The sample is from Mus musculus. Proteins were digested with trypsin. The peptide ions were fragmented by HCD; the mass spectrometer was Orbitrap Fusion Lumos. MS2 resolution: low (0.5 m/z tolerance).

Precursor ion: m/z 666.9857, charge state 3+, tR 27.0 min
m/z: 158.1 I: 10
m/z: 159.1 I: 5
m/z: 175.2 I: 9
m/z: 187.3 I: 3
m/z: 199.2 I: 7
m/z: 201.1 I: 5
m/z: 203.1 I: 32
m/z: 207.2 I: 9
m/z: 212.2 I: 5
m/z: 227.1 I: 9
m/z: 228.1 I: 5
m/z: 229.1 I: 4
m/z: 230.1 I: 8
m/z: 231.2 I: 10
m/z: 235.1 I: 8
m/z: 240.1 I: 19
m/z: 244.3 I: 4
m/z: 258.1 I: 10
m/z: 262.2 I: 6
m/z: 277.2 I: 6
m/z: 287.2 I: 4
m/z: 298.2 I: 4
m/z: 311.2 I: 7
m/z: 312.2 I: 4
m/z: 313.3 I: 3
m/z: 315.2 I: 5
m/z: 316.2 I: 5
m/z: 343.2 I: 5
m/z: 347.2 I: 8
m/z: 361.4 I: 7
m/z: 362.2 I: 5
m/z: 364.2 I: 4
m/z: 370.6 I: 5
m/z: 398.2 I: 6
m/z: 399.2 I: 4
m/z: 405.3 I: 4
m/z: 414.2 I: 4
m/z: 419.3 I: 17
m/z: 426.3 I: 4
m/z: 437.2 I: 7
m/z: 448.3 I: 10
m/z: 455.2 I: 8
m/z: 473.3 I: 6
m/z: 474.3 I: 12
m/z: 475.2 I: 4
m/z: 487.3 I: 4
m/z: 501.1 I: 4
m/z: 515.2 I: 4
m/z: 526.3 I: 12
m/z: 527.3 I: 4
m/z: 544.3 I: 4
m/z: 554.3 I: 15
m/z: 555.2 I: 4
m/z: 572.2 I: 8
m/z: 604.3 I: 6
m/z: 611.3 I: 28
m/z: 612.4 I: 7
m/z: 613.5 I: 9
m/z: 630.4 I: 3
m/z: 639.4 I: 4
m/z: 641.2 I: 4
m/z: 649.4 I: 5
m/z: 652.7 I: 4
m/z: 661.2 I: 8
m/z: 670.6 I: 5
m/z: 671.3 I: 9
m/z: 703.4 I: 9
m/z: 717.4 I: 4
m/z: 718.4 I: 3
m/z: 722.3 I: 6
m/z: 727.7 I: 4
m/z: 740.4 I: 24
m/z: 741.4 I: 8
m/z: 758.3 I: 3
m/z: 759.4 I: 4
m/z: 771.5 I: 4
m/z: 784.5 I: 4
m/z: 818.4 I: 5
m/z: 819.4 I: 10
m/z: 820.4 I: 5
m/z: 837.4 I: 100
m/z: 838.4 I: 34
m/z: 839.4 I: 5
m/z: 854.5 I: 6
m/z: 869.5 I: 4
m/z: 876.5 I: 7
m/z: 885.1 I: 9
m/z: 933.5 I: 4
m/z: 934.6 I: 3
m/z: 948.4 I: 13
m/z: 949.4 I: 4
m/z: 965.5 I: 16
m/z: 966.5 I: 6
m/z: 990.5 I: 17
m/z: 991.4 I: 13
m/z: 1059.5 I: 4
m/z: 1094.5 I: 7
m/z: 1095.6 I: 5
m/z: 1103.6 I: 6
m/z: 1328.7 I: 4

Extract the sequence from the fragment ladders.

Precursor at m/z 666.9857 and 3+, hence neutral mass 1997.935 Da.

y fragments, read from the C-terminus, starting with one water and one proton (19.018):
y1 175.2: +156.2 = R
y2 262.2: +87.0 = S
y ion 448.3: +186.1 = a gap (could be W, or A + D, or E + G, or S + V, in either order)
y ion 611.3: +163.0 = Y
y ion 740.4: +129.1 = E
y ion 837.4: +97.0 = P
y ion 965.5: +128.1 = K/Q
y ion 1094.5: +129.0 = E
y ion 1328.7: +234.2 = a gap of unknown composition
MH+ - last y ion: 670.2 = a gap of unknown composition

With a proton (1.007) as the starting point, the b ladder from the N-terminus reads:
b2 258.1: +257.1 = a gap (could be A + W, or E + K/Q, or R + T, in either order)
b ion 473.3: +215.2 = a gap (could be K/Q + S, or N + T, in either order)
b ion 572.2: +98.9 = V
b ion 671.3: +99.1 = V
b ion 758.3: +87.0 = S

b 758.3 plus y 1094.5 differs from the neutral mass plus two protons by 147.1 = F

From these steps alone: <gap 257.1><gap 215.2>VVSFE(K/Q)PEY<gap 186.1>SR.

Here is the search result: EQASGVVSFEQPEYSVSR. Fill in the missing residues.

257.1 Da is EQ, whose residues add up to 257.101.
215.2 Da is ASG, whose residues add up to 215.091.
186.1 Da is SV, whose residues add up to 186.100.
Calculated mass 1997.933 Da; observed 1997.935 Da.

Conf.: 0.99
Peaks accounted for: 175.2 is y1 | 262.2 is y2 | 448.3 is y4 | 611.3 is y5 | 740.4 is y6 | 837.4 is y7 | 419.3 is y7^2+ | 965.5 is y8 | 1094.5 is y9 | 1328.7 is y11 | 258.1 is b2 | 473.3 is b5 | 572.2 is b6 | 671.3 is b7 | 758.3 is b8 | 869.5 is b16^2+ | 158.1 is y1-NH3 | 343.2 is y3-H2O | 722.3 is y6-H2O | 819.4 is y7-H2O | 948.4 is y8-NH3 | 240.1 is b2-H2O | 311.2 is b3-H2O | 398.2 is b4-H2O | 455.2 is b5-H2O | 554.3 is b6-H2O | 230.1 is a2 | 555.2 is b6-H2O isotope | 612.4 is y5 isotope | 838.4 is y7 isotope | 949.4 is y8-NH3 isotope | 966.5 is y8 isotope | 1095.6 is y9 isotope